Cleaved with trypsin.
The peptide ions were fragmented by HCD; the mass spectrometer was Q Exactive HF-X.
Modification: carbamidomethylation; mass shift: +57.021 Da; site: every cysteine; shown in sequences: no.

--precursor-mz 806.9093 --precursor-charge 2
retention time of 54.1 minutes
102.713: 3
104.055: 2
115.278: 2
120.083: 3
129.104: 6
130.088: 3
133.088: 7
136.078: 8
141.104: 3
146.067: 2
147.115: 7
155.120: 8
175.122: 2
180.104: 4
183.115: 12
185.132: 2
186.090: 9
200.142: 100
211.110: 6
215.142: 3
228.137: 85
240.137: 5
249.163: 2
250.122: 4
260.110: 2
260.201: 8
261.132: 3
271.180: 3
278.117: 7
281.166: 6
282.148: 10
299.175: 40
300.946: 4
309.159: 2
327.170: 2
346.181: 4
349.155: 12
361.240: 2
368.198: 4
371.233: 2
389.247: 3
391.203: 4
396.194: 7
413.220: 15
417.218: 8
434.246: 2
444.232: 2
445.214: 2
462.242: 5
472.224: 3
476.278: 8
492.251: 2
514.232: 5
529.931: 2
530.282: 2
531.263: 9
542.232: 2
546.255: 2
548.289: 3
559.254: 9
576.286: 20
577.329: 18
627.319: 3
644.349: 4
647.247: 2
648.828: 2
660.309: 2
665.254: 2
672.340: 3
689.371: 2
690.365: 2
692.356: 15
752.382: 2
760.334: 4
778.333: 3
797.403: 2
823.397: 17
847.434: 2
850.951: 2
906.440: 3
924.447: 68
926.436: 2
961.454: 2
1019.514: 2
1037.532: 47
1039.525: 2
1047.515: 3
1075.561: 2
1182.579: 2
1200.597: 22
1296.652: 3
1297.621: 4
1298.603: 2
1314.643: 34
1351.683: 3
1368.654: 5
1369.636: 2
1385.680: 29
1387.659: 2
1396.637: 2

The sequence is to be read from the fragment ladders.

Precursor m/z 806.9093, charge 2+, neutral mass 1611.804 Da.

y ladder, starting at 19.018 for water plus a proton, read from the C-terminus:
y1 147.115: +128.097 = K
y2 260.201: +113.086 = L/I
y3 389.247: +129.046 = E
y4 476.278: +87.031 = S
y5 577.329: +101.051 = T
y6 692.356: +115.027 = D
y7 823.397: +131.041 = M
y8 924.447: +101.050 = T
y9 1037.532: +113.085 = L/I
y10 1200.597: +163.065 = Y
y11 1314.643: +114.046 = N
y12 1385.680: +71.037 = A
From the last y ion to the intact peptide (MH+): 227.13 = a gap that fits A + R, or L/I + N, or Q + V (order open)

The b ladder begins at 1.007 (a proton) and is read from the N-terminus:
b2 228.137: +227.130 = a gap that fits A + R, or L/I + N, or Q + V (order open)
b3 299.175: +71.038 = A
b4 413.220: +114.045 = N
b5 576.286: +163.066 = Y
b6 689.371: +113.085 = L/I

That gives [227.130]ANYLTMDTSELK; these steps do not settle the rest. Any L could be I.

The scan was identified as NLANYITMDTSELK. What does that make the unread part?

227.130: NL, 227.127 by calculation
Its calculated mass is 1611.781 Da, and the precursor gives 1611.804.

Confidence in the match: 99%
Marked peaks: a2 = 200.142 | b2 = 228.137 | y8 = 924.447 | y9 = 1037.532 | b3 = 299.175 | y11 = 1314.643 | y12 = 1385.680 | y10 = 1200.597 | b5 = 576.286 | y5 = 577.329 | y7 = 823.397 | y6 = 692.356 | b4 = 413.220 | int(ANY) = 349.155 | b3-NH3 = 282.148 | b5-NH3 = 559.254 | int(AN) = 186.090 | y2 = 260.201 | Y immonium = 136.078 | y4 = 476.278 | b4-NH3 = 396.194 | y1 = 147.115 | int(NY) = 278.117 | b3-H2O = 281.166 | y1-H2O = 129.104 | b2-NH3 = 211.110 | y12-NH3 = 1368.654 | int(LANY) = 462.242 | y11-NH3 = 1297.621 | int(NYI) = 391.203 | int(NY-CO) = 250.122 | int(IT) = 215.142 | a5 = 548.289 | y8-H2O = 906.440 | y3 = 389.247 | y1-NH3 = 130.088 | b6-NH3 = 672.340 | a3 = 271.180 | y3-H2O = 371.233 | b6 = 689.371 | y9-H2O = 1019.514 | M immonium = 104.055 | int(LA) = 185.132 | y10-H2O = 1182.579 | int(NYIT) = 492.251